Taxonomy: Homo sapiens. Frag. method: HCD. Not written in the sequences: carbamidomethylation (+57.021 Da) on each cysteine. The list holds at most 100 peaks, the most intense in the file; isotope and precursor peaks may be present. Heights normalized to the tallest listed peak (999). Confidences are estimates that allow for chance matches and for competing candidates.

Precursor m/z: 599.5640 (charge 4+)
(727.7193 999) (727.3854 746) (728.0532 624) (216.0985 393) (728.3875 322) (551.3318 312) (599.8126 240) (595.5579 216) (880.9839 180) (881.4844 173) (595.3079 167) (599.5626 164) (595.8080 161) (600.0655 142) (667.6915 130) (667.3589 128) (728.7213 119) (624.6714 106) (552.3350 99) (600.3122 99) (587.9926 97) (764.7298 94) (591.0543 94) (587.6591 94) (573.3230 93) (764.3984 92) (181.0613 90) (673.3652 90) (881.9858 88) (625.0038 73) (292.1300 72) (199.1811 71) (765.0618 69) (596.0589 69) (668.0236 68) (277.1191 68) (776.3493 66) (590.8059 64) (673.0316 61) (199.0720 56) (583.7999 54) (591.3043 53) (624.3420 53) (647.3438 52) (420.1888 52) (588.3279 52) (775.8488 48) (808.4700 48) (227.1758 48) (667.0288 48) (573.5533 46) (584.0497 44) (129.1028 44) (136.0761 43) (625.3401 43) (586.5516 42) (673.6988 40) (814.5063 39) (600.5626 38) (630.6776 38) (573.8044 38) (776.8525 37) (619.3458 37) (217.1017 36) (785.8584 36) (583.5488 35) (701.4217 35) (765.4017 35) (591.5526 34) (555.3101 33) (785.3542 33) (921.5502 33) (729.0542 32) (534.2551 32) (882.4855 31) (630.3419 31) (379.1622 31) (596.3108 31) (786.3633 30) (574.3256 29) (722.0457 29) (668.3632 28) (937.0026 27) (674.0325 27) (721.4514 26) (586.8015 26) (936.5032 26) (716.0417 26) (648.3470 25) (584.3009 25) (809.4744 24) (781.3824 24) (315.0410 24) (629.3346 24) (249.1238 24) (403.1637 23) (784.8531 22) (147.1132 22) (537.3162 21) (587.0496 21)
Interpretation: SQYQQPHENDVAALLKPISEK
Estimated confidence: 0.99
Modifications: none
Mass error: +3.7 ppm
Bond coverage: 9 of 20
Protein match: Adenylyl cyclase-associated protein 2 (CAP2, P40123)
Position in protein: 93-113
Taxon: Homo sapiens
Measured neutral mass: 2394.227 Da
Fragment assignments: y1-H2O (129.1028) | imm. Y (136.0761) | y1 (147.1132) | b2-NH3 (199.0720) | int LL-CO (199.1811) | b2 (216.0985) | b2 isotope (217.1017) | int LL (227.1758) | int QY (292.1300) | b3 (379.1622) | int QYQ (420.1888) | y15^3 (555.3101) | y5 (573.3230) | y5 isotope (574.3256) | y16^3 (587.6591) | y16^3 isotope (587.9926) | y16^3 2nd isotope (588.3279) | p-NH3^4 (595.3079) | p-NH3^4 isotope (595.5579) | p-NH3^4 2nd isotope (595.8080) | p-NH3^4 3rd isotope (596.0589) | p^4 (599.5626) | p^4 isotope (599.8126) | p^4 2nd isotope (600.0655) | p^4 3rd isotope (600.3122) | y17^3 (630.3419) | y17^3 isotope (630.6776) | y18^3 (673.0316) | y18^3 isotope (673.3652) | y18^3 2nd isotope (673.6988) | y18^3 3rd isotope (674.0325) | y6 (701.4217) | y19^3 (727.3854) | y19^3 isotope (727.7193) | y19^3 2nd isotope (728.0532) | y19^3 3rd isotope (728.3875) | y7 (814.5063) | y16^2 (880.9839) | y16^2 isotope (881.4844) | y16^2 2nd isotope (881.9858) | y16^2 3rd isotope (882.4855) | y17-NH3^2 (936.5032) | y17-NH3^2 isotope (937.0026)